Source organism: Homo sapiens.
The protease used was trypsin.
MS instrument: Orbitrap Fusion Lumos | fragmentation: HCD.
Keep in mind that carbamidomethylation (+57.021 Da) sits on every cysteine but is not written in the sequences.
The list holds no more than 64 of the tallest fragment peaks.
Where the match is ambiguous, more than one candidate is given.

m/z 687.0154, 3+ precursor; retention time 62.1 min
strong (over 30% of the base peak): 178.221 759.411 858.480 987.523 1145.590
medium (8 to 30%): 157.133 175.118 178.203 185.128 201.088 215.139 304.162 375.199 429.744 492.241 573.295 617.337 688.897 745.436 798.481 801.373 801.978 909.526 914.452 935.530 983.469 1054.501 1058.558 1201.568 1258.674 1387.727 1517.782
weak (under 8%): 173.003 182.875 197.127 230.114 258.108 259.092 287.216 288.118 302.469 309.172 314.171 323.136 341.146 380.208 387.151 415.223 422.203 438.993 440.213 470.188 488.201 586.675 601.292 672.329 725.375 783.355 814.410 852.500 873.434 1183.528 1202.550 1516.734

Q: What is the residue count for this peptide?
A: 18 residues.

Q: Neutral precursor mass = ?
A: Take the m/z, subtract 1.00728, multiply what remains by 3, and you get 2058.024 Da.

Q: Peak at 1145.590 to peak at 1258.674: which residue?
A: It works out to 113.084, which fits leucine or isoleucine (L/I) (residue mass 113.084).

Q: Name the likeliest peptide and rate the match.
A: LAETQEEISAEVAAK[GG]AER
Confidence: 99%

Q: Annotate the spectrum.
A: {"759.411": "y6", "1145.590": "y10", "858.480": "y7", "987.523": "y8", "185.128": "b2", "1058.558": "y9", "157.133": "a2", "617.337": "y4", "375.199": "y3", "1258.674": "y11", "1387.727": "y12", "175.118": "y1", "1201.568": "b11", "1054.501": "b10-H2O", "429.744": "y7^2", "573.295": "y10^2", "304.162": "y2", "201.088": "AE internal", "914.452": "b8", "983.469": "b9-H2O", "230.114": "TQ internal", "258.108": "QE internal", "488.201": "ETQE internal", "314.171": "b3", "783.355": "b7-H2O", "380.208": "y6^2", "288.118": "SAE internal", "415.223": "b4", "259.092": "EE internal", "873.434": "y15^2", "387.151": "QEE internal", "309.172": "y4^2"}

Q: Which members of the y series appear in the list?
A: y1, y2, y3, y4, y6, y7, y8, y9, y10, y11, y12 and y15.

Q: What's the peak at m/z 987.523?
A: That's y8 at m/z 987.523, in other words the last 8 residues (EVAAKAER), charge 1+.